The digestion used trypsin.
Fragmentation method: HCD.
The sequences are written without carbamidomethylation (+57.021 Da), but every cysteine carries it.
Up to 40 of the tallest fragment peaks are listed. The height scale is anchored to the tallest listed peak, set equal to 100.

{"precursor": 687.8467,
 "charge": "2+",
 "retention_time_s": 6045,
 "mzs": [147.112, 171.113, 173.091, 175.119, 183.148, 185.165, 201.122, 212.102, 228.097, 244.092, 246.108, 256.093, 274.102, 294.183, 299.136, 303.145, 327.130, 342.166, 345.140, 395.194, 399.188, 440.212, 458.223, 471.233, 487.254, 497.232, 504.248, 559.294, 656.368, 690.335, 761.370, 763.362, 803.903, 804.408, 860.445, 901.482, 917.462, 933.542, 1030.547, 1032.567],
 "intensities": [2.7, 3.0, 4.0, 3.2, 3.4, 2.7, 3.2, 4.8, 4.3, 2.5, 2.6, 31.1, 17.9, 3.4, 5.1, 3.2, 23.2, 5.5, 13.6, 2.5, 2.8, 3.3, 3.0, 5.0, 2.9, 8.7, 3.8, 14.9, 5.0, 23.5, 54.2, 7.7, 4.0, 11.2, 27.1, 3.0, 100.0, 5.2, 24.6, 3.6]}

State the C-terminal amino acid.
R (arginine).

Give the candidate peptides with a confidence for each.
1. DGTALGVAMANAAGR - firm, 99%

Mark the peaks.
175.12 (y1), 559.29 (y6), 690.34 (y7), 761.37 (y8), 860.45 (y9), 917.46 (y10), 1030.55 (y11), 274.10 (b3), 345.14 (b4), 458.22 (b5), 471.23 (y5-NH3), 256.09 (b3-H2O), 327.13 (b4-H2O), 440.21 (b5-H2O), 497.23 (b6-H2O), 246.11 (a3), 171.11 (int LG), 173.09 (int TA)

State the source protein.
VWFA domain-containing protein (AZI86_00950, A0A150WN92, Bdellovibrio bacteriovorus), residues 169 to 183; number of other genes with the same peptide: 1.

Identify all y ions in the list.
y1, y6, y7, y8, y9, y10 and y11.

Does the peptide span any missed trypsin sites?
No, none.

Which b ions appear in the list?
b3, b4 and b5.